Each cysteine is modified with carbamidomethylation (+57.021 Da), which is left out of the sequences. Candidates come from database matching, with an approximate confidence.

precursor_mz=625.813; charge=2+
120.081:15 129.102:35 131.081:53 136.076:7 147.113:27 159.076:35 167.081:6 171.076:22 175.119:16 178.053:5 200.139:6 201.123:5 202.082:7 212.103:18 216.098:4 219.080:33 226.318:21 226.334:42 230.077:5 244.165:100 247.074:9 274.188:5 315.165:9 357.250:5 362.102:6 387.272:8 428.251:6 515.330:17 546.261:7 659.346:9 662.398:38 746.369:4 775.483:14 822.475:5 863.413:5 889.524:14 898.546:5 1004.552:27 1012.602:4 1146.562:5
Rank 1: DMDNLFQLVR, probability 99%
Formula: C54H87N15O17S
Intensity explained: 31%
Backbone bonds with an ion: 8 of 9
Assigned peaks:
120.081 15 immonium F
129.102 35 ?
131.081 53 ?
136.076 7 ?
147.113 27 ?
159.076 35 ?
167.081 6 ?
171.076 22 ?
175.119 16 y1
178.053 5 ?
200.139 6 ?
201.123 5 ?
202.082 7 ?
212.103 18 ?
216.098 4 ?
219.080 33 a2
226.318 21 ?
226.334 42 ?
230.077 5 ?
244.165 100 ?
247.074 9 b2
274.188 5 y2
315.165 9 ?
357.250 5 ?
362.102 6 b3
387.272 8 y3
428.251 6 ?
515.330 17 y4
546.261 7 ?
659.346 9 ?
662.398 38 y5
746.369 4 ?
775.483 14 y6
822.475 5 ?
863.413 5 ?
889.524 14 y7
898.546 5 ?
1004.552 27 y8
1012.602 4 ?
1146.562 5 ?

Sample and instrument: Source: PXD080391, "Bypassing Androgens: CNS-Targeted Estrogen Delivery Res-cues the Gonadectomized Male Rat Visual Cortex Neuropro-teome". This sample is of Rattus norvegicus origin. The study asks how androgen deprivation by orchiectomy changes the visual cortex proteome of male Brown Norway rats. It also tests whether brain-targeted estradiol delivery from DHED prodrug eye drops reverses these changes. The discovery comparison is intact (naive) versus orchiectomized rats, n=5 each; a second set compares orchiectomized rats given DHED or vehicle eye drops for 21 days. Experimental condition: strain: Brown Norway; material: visual cortex. The proteins were cleaved with trypsin. Instrument used: Orbitrap Exploris 480.